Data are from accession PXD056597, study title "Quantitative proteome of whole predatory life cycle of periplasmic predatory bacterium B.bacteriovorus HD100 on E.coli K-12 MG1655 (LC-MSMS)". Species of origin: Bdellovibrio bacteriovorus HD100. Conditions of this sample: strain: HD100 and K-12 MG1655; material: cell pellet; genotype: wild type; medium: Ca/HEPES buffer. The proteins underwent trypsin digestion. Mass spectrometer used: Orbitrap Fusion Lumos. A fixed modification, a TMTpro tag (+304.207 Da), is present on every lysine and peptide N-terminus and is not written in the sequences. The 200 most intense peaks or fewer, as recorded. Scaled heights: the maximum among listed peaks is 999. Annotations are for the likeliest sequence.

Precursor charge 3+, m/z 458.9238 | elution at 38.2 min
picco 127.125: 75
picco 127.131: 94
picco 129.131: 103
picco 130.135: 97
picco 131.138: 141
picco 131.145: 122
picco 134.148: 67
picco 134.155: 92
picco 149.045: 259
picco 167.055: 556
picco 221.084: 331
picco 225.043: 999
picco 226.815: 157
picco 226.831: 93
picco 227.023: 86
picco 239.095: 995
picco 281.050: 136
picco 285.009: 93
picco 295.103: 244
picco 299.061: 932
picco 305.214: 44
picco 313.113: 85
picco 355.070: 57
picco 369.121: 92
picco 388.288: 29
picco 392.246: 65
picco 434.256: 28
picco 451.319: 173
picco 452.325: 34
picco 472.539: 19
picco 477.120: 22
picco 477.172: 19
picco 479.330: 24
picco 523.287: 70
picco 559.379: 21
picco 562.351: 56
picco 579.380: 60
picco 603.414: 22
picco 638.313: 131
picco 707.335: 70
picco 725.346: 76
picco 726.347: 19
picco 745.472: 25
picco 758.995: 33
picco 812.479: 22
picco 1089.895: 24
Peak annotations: 451.319 is y1, 131.138 is reporter ion, 638.313 is b3, 131.145 is reporter ion, 129.131 is reporter ion, 130.135 is reporter ion, 127.131 is reporter ion, 134.155 is reporter ion, 725.346 is b4, 127.125 is reporter ion, 523.287 is b2, 707.335 is b4-H2O, 134.148 is reporter ion, 392.246 is b1, 579.380 is y2, 562.351 is y2-NH3, 305.214 is cleaved tag, 452.325 is y1 iso1, 726.347 is b4 iso1
Interpretation: SMDSAQK - 90%
Elemental formula: C45[13C]14H101N11[15N]4O19S
Precursor error: +1.9 ppm
Explained intensity: 23%
Cleavages seen: 6 of 6
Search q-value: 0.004
Precursor neutral mass: 1373.750 Da
Order not shown by the fragments: none